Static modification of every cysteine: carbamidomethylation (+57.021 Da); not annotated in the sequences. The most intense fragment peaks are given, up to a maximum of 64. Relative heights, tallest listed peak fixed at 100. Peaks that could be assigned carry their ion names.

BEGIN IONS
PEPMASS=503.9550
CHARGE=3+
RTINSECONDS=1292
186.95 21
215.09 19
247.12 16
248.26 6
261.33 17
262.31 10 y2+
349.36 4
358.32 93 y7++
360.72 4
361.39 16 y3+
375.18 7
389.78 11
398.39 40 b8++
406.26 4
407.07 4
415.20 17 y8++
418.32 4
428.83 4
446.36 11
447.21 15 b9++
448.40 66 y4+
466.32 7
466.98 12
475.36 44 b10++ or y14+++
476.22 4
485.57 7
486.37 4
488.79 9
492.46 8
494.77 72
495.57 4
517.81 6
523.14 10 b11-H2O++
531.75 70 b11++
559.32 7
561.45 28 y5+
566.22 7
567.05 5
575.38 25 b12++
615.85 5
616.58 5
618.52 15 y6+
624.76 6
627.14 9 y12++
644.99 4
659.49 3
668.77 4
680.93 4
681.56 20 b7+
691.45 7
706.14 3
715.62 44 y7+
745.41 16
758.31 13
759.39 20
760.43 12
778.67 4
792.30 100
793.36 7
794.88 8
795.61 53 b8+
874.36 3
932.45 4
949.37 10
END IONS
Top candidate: SGIRPAVNPGISVSR, 99%
Modified residues: none
Monoisotopic mass: 1508.8423 Da
Precursor error: +0.6 ppm
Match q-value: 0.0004
Protein's organism: Acetobacterium wieringae
Neutral mass: 1508.843 Da

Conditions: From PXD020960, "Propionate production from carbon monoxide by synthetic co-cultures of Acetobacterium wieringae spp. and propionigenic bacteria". The study's record names Acetobacterium wieringae and Anaerotignum neopropionicum DSM 3847. Experimental condition: strain: Acetobacterium wieringae strain JM + Anaerotignum neopropionicum DSM 3847; material: cell pellet; treatment: carbon monoxide with 20 mM acetate; medium: basal medium with 1 mM formate, 0.1 g/L yeast extract, 20 mM acetate, CO/N2/CO2 (50:30:20) headspace; time: day 15; extract: SDS lysate, in-gel trypsin digest; fraction: gel slice 2. Proteins were subjected to digestion with trypsin. The measurements used LTQ Orbitrap as the mass spectrometer and CID for fragmentation. Fragment tolerance: 0.5 m/z.